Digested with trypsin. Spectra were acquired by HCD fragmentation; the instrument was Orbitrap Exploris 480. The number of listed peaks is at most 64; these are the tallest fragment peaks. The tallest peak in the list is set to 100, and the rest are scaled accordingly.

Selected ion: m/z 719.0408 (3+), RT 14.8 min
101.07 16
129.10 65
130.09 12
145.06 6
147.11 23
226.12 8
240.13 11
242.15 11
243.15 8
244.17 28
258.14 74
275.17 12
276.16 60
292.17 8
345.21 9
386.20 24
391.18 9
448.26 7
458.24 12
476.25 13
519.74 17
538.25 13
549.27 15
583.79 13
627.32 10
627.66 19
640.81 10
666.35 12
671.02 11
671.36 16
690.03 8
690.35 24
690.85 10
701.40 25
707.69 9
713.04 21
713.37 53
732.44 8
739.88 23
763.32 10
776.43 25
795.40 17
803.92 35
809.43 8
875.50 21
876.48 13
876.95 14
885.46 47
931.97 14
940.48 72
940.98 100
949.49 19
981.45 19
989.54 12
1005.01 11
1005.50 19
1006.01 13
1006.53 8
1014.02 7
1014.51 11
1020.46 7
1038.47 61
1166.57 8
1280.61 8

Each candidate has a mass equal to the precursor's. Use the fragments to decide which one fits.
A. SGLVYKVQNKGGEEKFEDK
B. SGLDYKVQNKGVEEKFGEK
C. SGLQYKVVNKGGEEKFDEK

Best fit: C
Matches (b and y ions) = 20 for A, 9 for B and 26 for C.

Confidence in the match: 99%
Interpreted peaks:
  101.07 imm. Q
  129.10 y1-H2O
  130.09 y1-NH3
  145.06 b2
  147.11 y1
  240.13 b3-H2O
  242.15 LQ internal
  243.15 NK internal
  258.14 b3
  276.16 y2
  292.17 YK internal
  386.20 b4
  391.18 y3
  519.74 y9 2+
  538.25 y4
  549.27 b5
  583.79 y10 2+
  640.81 y11 2+
  666.35 y5
  671.02 y17 3+
  671.36 y17 3+ M+1
  690.03 y18 3+
  713.04 precursor-H2O 3+
  713.37 precursor-NH3 3+
  739.88 y13 2+
  776.43 b7
  803.92 y14 2+
  809.43 b15 2+
  875.50 b8
  876.95 y15-NH3 2+
  885.46 y15 2+
  931.97 b17-NH3 2+
  940.48 b17 2+
  940.98 y16-NH3 2+
  949.49 y16 2+
  981.45 y8
  989.54 b9
  1005.01 b18 2+
  1020.46 y9-H2O
  1038.47 y9
  1166.57 y10
  1280.61 y11